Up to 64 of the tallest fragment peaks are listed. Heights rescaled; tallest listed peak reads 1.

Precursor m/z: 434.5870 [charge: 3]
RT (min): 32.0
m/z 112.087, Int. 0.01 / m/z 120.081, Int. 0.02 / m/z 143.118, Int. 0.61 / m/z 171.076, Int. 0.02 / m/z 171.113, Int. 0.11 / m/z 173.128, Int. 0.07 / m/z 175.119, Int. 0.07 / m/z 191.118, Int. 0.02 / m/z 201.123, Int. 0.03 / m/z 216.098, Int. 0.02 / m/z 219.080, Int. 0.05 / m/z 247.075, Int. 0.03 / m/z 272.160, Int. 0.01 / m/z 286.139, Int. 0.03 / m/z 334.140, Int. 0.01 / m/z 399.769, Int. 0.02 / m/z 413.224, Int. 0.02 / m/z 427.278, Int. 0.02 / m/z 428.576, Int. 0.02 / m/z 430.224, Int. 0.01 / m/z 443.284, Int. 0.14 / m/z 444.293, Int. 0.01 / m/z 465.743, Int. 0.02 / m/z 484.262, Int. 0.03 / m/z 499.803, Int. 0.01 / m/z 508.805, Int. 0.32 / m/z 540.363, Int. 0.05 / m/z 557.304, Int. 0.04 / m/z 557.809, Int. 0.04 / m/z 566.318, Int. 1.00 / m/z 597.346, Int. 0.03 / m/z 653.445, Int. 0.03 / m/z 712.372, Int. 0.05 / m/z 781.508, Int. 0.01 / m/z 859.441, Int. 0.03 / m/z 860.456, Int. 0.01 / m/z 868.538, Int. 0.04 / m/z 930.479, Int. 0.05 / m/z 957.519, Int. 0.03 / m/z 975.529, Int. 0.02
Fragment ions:
m/z 175.119: y1 +R
m/z 399.769: y6 2+
m/z 443.284: y7 2+ +S
m/z 508.805: y8 2+ +M
m/z 566.318: y9 2+ +D
m/z 171.113: b2 +GI
m/z 286.139: b3 +D
m/z 427.278: y3-NH3
m/z 540.363: y4-NH3
m/z 653.445: y5-NH3
m/z 781.508: y6-NH3
m/z 868.538: y7-NH3
m/z 499.803: y8-H2O 2+
m/z 557.809: y9-NH3 2+
m/z 143.118: a2
m/z 428.576: p-H2O 3+
m/z 216.098: int SQ
m/z 219.080: int MS
m/z 247.075: int DM
m/z 112.087: imm. R-NH3
Match: GIDMSQILLRR
P(correct): 90%
Other contenders: n/a
Matched intensity: 83% | Backbone bonds with an ion: 5 of 10 | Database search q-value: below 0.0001 | Protein match: Peptidase M20 (Amuc_1759, B2UMM1) | Position in protein: 449-459 | Species: Akkermansia muciniphila | Measured neutral mass: 1300.739 Da
Further peaks fit a co-eluting peptide: GLSIAFDLATHR/3 at m/z 434.24, with y3 413.224, y4 484.262, y5 597.346, y6 712.372, y7 859.441, y8 930.479

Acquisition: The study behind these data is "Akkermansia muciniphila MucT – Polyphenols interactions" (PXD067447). Organism: Akkermansia muciniphila ATCC BAA-835. Experimental condition: strain: MucT (ATCC BAA-835); material: cells; medium: basal medium; treatment: vehicle control; time: 12 h. Proteolysis: trypsin. Spectra were acquired by HCD fragmentation; the instrument was Orbitrap Exploris 480.